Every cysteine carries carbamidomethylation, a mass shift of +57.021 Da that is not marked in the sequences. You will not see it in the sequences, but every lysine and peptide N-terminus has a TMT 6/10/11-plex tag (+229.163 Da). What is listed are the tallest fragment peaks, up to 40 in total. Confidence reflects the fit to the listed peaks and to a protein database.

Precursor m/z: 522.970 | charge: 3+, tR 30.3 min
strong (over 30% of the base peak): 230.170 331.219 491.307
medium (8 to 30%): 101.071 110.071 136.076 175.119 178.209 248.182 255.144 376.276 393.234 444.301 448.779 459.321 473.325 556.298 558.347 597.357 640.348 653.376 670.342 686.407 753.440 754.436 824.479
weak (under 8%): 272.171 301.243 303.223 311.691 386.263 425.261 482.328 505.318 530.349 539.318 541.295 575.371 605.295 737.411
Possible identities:
1. TLNQQLTNHIR (0.99)
Modifications: only the fixed ones; Molecular formula: C64[13C]4H116N21[15N]O20; Calculated mass: 1565.8841 Da; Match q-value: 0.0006; From protein: Dynamin-2 (Dnm2, P39054); Organism: Mus musculus; Order not fixed by the main ion series: T7-N8, H9-I10
Fragment assignments:
m/z 101.07: immonium Q
m/z 110.07: immonium H
m/z 175.12: y1+
m/z 230.17: tag ion
m/z 303.22: a1+
m/z 331.22: b1+
m/z 425.26: y3+
m/z 444.30: b2+
m/z 530.35: a3+
m/z 558.35: b3+
m/z 640.35: y5+
m/z 686.41: b4+
m/z 753.44: y6+

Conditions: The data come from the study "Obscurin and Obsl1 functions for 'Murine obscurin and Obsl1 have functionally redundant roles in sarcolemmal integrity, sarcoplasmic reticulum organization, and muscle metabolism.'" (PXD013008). Sample origin: Mus musculus. The sample: run type: fraction series; material: soleus muscle. Protease for the digest: trypsin. Mass spectrometer: LTQ Orbitrap Elite. Fragmentation method: HCD.